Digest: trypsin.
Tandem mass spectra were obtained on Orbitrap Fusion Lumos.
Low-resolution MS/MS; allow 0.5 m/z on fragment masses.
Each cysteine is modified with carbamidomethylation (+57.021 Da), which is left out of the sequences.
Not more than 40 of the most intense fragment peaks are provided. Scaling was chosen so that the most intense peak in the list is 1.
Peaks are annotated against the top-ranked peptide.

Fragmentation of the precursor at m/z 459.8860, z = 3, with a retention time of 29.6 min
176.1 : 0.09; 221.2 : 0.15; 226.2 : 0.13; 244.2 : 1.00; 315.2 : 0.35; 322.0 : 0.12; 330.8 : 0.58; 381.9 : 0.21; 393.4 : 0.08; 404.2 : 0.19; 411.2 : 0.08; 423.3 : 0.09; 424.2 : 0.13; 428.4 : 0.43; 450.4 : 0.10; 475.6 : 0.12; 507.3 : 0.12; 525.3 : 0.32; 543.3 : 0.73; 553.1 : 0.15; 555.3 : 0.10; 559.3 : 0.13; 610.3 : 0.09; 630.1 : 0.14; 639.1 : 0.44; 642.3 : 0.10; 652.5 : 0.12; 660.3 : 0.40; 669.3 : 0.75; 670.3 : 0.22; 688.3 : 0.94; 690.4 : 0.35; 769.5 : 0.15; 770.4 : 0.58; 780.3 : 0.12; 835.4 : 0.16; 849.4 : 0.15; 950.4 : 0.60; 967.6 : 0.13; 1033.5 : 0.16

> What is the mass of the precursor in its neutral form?
1376.636 Da, the result of (m/z minus 1.00728) times 3.

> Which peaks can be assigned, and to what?
244.2	y2 +PK
315.2	y3 +A
428.4	y4 +L
543.3	y5 +D
690.4	y6 +F
967.6	y9 +GGY
553.1	y10++ +H
610.3	y11++ +D
639.1	y12++ +G
411.2	b4
525.3	b6 +GG
688.3	b7 +Y
835.4	b8 +F
950.4	b9 +D
226.2	y2-H2O
630.1	y12-H2O++
507.3	b6-H2O

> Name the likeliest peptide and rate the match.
{"TGDHGGYFDLAPK": "99%"}

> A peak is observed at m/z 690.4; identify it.
m/z: 690.4 | Ion: y6 | Description: the last 6 residues (FDLAPK), charge 1+

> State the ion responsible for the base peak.
It is y2 at m/z 244.2: the last 2 residues (PK), charge 1+.

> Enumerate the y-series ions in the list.
y2, y3, y4, y5, y6, y9, y10, y11 and y12.